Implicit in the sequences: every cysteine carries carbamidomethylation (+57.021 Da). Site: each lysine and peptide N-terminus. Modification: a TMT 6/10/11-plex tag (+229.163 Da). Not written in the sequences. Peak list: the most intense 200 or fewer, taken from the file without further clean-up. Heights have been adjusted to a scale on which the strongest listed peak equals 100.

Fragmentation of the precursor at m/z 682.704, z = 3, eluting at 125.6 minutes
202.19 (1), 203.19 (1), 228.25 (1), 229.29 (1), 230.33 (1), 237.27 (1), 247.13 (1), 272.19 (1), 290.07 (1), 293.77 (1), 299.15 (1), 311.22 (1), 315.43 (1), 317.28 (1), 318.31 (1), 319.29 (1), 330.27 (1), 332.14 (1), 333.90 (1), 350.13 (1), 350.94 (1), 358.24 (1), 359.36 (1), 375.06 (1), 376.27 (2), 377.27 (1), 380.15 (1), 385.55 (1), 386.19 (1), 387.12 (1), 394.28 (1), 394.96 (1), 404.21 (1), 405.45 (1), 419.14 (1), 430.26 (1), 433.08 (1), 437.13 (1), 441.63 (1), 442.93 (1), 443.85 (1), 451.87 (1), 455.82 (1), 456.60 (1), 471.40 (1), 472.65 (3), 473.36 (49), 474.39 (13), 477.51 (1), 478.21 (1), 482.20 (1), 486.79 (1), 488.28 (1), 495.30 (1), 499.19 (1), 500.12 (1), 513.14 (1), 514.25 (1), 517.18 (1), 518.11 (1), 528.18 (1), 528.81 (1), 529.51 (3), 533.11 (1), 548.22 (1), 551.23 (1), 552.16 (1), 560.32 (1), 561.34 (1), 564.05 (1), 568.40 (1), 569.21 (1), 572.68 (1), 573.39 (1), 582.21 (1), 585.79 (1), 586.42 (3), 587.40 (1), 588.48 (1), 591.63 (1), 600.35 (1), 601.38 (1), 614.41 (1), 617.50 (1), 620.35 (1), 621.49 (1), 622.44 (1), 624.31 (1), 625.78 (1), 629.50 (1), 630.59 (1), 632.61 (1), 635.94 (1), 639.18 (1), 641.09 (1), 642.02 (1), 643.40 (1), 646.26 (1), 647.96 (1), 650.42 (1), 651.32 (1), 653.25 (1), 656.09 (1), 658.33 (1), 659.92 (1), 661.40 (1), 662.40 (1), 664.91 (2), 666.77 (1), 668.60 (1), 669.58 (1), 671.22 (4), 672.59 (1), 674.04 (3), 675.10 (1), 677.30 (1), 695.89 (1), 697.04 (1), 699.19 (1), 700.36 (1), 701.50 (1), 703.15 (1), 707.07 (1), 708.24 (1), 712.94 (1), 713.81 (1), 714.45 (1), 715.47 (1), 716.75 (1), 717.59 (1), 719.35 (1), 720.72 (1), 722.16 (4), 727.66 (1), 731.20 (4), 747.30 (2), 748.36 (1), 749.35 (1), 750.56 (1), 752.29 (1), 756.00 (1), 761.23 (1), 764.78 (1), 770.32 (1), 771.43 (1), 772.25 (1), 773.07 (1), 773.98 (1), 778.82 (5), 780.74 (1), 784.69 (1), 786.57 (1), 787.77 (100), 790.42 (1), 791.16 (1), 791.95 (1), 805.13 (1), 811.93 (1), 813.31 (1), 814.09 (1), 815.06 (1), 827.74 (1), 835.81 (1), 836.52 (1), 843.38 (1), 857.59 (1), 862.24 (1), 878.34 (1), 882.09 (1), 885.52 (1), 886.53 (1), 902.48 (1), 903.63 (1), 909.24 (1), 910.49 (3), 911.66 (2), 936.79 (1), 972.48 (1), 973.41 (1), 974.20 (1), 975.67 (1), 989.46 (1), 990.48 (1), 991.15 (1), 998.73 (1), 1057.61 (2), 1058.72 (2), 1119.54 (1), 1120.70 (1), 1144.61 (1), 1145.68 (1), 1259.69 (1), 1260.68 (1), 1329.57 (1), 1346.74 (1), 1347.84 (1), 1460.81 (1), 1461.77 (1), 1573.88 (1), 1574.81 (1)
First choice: QIEFYFSDSNLPK (high, 99%)
PTMs: only the fixed ones | Elemental formula: C90[13C]8H146N18[15N]2O27 | Backbone bonds with an ion: 6 of 12 | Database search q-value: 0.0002 | Source protein: Lupus La protein (PAPYR_6910, A0ABQ8UE43)
Labelled peaks: 473.36 y2+, 474.39 y2+ 13C, 529.51 b6++, 586.42 y3+, 587.40 y3+ 13C, 674.04 b9++, 731.20 b10++, 747.30 b4+, 748.36 b4+ 13C, 787.77 b11++, 910.49 b5+, 911.66 b5+ 13C, 1057.61 b6+

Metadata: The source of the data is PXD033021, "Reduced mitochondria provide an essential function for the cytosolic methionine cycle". The sample under study is from Paratrimastix pyriformis. Experimental condition: material: cells; tmt channels: differential centrifugation subcellular fractions (LOPIT). The proteins had been digested by trypsin. Run on Orbitrap Fusion, fragmented with CID. Fragments were measured at unit resolution, so match them within 0.5 m/z.